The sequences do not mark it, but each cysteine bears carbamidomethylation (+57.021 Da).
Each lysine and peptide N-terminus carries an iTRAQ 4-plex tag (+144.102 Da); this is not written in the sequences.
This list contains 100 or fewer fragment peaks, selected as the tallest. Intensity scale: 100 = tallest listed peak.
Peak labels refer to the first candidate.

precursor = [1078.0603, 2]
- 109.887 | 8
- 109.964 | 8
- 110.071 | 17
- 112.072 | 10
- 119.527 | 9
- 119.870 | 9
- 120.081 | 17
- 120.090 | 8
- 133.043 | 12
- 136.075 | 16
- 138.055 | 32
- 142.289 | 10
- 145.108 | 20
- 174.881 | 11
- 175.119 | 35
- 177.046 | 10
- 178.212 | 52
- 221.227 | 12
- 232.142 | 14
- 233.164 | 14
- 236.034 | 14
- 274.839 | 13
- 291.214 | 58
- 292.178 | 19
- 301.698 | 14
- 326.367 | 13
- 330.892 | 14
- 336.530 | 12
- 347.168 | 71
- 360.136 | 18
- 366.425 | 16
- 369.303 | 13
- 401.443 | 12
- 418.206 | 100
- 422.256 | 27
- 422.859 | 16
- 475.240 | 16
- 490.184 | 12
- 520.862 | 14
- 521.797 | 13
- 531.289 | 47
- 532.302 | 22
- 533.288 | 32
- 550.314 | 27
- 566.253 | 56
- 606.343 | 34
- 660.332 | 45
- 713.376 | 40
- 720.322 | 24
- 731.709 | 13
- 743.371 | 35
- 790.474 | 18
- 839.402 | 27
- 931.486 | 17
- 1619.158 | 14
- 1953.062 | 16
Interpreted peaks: 291.214 is y1 +K, 422.256 is y2 +M, 550.314 is y3 +Q, 713.376 is y4 +Y, 232.142 is b1 +S, 347.168 is b2 +D, 418.206 is b3 +A, 531.289 is b4 +L, 660.332 is b5 +E, 931.486 is b8 +TLG, 532.302 is y3-H2O, 533.288 is y3-NH3, 743.371 is b6-H2O, 110.071 is imm(H), 120.081 is imm(F), 136.075 is imm(Y), 145.108 is intact tag
Peptide: SDALETLGFLNHYQMK (confident)
Elemental formula: C91[13C]6H151N23[15N]2O28S | Precursor error: +1.7 ppm | Intensity explained: 48% | Backbone bonds with an ion: 10 of 15 | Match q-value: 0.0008 | From protein: Heterogeneous nuclear ribonucleoprotein L (Hnrnpl, Q8R081) | Residues: 550-565 | Organism: Mus musculus | Precursor neutral mass: 2154.106 Da | Residues whose order the peaks leave open: T6-G8, F9-H12

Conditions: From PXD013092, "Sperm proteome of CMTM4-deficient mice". The specimen is from Mus musculus. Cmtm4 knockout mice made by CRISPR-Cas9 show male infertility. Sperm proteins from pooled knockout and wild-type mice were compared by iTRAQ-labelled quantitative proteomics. Conditions of this sample: material: sperm; itraq mix: Cmtm4 knockout and wild type. Proteolysis was carried out with trypsin. Instrument | Q Exactive.